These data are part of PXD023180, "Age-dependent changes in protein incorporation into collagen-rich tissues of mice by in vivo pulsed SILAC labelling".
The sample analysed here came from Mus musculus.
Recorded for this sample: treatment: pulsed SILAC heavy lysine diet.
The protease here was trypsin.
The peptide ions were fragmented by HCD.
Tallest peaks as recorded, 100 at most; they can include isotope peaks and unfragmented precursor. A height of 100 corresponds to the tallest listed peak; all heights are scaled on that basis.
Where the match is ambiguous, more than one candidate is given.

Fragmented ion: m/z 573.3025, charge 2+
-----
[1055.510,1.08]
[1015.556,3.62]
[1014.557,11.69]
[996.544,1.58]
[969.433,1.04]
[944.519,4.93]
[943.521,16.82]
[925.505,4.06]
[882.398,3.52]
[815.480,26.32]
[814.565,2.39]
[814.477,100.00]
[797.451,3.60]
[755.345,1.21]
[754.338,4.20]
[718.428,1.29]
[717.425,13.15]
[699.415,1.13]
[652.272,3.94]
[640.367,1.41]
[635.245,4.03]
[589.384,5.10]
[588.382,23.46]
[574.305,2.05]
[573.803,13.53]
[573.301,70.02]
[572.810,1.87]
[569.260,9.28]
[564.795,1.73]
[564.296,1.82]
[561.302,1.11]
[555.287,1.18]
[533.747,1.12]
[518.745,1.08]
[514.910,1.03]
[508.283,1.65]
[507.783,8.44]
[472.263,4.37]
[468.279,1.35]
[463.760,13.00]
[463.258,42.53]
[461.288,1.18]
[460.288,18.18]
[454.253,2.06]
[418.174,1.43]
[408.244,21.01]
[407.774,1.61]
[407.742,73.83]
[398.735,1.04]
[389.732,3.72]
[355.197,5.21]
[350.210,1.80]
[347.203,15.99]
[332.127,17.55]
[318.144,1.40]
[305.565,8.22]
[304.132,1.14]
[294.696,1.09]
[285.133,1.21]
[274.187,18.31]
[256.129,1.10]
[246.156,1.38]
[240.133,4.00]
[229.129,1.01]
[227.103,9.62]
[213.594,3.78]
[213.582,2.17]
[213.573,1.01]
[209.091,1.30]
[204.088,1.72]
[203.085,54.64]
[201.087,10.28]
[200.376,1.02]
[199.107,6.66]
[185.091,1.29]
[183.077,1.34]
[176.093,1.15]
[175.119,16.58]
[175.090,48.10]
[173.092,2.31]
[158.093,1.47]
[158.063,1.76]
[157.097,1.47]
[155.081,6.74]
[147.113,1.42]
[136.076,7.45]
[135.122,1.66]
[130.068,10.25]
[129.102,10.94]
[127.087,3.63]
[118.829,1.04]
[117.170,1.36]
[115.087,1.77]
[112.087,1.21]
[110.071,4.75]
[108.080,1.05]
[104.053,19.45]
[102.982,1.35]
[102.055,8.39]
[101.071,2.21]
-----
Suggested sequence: MAEPEKLTAR, confident, 99%
Mods: none | Formula: C48H84N14O16S | Precursor error: -0.5 ppm | Intensity explained: 84% | Cleavages seen: 9 of 9 | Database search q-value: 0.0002 | Taxon: Mus musculus | Residues whose order the peaks leave open: none
Annotated peaks:
- y1, 175.119
- y2, 246.156
- y3, 347.203
- y4, 460.288
- y5, 588.382
- y5^2+, 294.696
- y6, 717.425
- y7, 814.477
- y7^2+, 407.742
- y8, 943.521
- y8^2+, 472.263
- y9, 1014.557
- y9^2+, 507.783
- b2, 203.085
- b3, 332.127
- y1-NH3, 158.093
- y2-NH3, 229.129
- y6-H2O, 699.415
- y6-H2O^2+, 350.210
- y7-NH3, 797.451
- y7-H2O^2+, 398.735
- y8-H2O, 925.505
- y8-H2O^2+, 463.258
- y9-H2O, 996.544
- a2, 175.090
- a3, 304.132
- precursor-H2O^2+, 564.296
- precursor^2+, 573.301
- TA-H2O internal, 155.081
- TA internal, 173.092
- AE-H2O internal, 183.077
- EP-CO internal, 199.107
- AE internal, 201.087
- EP-H2O internal, 209.091
- EP internal, 227.103
- PEK internal, 355.197
- PEKL internal, 468.279
- PEKLTA internal, 640.367
- immonium E, 102.055
- immonium M, 104.053
- immonium R-NH3, 112.087
- a2 iso1, 176.093
- b2 iso1, 204.088
- y7^2+ iso1, 408.244
- y4 iso1, 461.288
- y8-H2O^2+ iso1, 463.760
- y9^2+ iso1, 508.283
- precursor-H2O^2+ iso1, 564.795
- precursor^2+ iso1, 573.803
- precursor^2+ iso2, 574.305
- y5 iso1, 589.384
- y6 iso1, 718.428
- y7 iso1, 815.480
- y8 iso1, 944.519
- y9 iso1, 1015.556